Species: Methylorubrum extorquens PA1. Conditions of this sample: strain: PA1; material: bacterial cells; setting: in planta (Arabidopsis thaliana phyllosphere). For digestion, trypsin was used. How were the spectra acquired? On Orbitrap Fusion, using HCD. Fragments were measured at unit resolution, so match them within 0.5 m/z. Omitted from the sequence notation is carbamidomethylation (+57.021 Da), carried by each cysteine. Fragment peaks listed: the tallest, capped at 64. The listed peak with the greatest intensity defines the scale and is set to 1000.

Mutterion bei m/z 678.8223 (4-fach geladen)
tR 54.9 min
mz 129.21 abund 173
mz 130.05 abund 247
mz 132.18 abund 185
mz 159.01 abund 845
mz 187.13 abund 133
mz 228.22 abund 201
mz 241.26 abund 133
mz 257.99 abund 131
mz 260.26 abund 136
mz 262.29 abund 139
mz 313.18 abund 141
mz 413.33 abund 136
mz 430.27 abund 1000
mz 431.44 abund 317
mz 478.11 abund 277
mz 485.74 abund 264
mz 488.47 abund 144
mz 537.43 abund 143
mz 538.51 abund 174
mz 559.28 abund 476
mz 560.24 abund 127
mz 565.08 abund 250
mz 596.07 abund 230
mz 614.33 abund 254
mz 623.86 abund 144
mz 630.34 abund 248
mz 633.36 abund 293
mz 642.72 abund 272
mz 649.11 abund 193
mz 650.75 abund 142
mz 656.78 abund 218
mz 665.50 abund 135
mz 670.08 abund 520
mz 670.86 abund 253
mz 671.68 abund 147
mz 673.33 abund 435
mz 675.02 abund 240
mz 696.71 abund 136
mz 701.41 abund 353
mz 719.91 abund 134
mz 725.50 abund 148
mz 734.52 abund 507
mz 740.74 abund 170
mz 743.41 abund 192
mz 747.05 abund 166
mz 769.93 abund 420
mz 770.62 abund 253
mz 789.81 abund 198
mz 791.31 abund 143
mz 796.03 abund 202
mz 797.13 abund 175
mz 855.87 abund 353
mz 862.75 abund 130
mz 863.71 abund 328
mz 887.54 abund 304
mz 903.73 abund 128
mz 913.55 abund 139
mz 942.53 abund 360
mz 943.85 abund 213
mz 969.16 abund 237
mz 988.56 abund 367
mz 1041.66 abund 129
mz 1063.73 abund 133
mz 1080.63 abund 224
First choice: RAGSEEAWTWASDGKGSYTLEPASR
ID confidence: very strong
PTMs: none | Chemical formula: C117H174N34O41 | Calculated mass: 2711.2576 Da | Matched intensity: 39% | Bond coverage: 12 of 24 | Protein match: Chaperone protein HtpG (htpG, A9W1H7) | Residues: 148-172 | Neutral mass: 2711.260 Da
Assignments: 430.27 (y4), 159.01 (imm. W), 734.52 (y14++), 559.28 (y5), 769.93 (y15++), 988.56 (b9), 701.41 (b7), 431.44 (y4 isotope), 887.54 (b8), 633.36 (y12++), 630.34 (b6), 1080.63 (y10), 228.22 (b2), 129.21 (a1), 913.55 (y17++), 262.29 (y2), 560.24 (y5 isotope)